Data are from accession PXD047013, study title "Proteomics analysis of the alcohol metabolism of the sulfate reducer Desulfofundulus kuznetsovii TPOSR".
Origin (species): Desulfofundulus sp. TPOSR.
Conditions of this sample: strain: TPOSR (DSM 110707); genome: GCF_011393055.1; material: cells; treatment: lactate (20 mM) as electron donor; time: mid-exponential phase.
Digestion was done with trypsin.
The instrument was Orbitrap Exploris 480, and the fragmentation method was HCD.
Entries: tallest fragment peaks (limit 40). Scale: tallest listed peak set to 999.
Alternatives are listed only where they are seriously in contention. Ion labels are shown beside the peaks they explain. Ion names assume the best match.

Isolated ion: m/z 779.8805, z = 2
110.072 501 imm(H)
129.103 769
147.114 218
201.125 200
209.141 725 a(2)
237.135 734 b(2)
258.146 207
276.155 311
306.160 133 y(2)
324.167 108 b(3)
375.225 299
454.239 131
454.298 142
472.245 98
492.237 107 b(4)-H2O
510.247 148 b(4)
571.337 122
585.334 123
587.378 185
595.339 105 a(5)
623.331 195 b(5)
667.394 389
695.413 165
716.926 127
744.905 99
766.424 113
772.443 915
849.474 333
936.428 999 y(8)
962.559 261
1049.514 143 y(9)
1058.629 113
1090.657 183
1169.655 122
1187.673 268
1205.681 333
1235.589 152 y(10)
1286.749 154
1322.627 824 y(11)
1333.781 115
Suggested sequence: HVSWIPSYGPEMR (probable, 90%)
Modifications: none
Elemental formula: C71H103N19O19S
Monoisotopic mass: 1557.7398 Da
Mass error: +4.2 ppm
Measured neutral mass: 1557.746 Da